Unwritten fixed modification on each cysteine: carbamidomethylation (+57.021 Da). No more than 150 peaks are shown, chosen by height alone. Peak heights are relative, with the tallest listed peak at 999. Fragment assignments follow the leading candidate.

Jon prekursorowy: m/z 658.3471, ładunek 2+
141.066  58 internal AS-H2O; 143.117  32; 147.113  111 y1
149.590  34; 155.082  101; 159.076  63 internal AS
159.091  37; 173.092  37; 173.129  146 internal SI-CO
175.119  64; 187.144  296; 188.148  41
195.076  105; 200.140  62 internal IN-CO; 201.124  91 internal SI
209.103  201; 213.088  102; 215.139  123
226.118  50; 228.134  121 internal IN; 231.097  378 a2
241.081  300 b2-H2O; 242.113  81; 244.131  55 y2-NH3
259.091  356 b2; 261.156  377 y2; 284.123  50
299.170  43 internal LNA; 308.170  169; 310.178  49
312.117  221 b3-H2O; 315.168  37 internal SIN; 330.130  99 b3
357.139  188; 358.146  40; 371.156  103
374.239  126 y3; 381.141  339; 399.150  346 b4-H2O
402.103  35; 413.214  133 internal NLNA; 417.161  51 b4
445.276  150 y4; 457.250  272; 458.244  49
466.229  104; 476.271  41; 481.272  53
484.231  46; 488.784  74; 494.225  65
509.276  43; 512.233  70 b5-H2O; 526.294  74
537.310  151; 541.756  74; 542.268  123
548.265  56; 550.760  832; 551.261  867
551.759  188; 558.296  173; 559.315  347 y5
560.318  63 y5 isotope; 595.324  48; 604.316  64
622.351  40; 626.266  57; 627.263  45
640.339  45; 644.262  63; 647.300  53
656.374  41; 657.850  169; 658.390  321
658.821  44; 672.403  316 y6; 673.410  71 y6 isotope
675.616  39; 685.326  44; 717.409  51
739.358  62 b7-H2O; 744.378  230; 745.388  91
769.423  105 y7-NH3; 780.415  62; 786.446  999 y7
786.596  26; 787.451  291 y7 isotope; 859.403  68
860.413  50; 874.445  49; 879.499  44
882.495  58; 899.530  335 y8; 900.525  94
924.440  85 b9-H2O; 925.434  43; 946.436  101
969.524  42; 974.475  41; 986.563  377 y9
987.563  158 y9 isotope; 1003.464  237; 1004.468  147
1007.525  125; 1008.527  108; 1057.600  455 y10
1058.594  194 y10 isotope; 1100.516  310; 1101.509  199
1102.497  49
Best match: EEASINLNAINK 99%
Modified residues: none
Formula: C55H94N16O21
Calculated mass: 1314.6779 Da
Mass error: +1.3 ppm
Bond coverage: 10 of 11
Protein: Fructose-bisphosphate aldolase (Aldoa, A0A061IB69)
Residues: 332-343
Taxon: Cricetulus griseus
Neutral mass: 1314.680 Da
Peptide ends: one end was not made by the enzyme
Order not fixed by the main ion series: none

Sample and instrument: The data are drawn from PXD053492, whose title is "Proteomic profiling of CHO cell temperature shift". This sample is of Cricetulus griseus origin. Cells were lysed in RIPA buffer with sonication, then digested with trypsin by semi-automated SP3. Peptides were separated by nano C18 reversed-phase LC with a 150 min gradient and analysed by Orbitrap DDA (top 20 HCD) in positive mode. Enzymatic digestion was performed using trypsin. Acquired on Orbitrap Eclipse with HCD.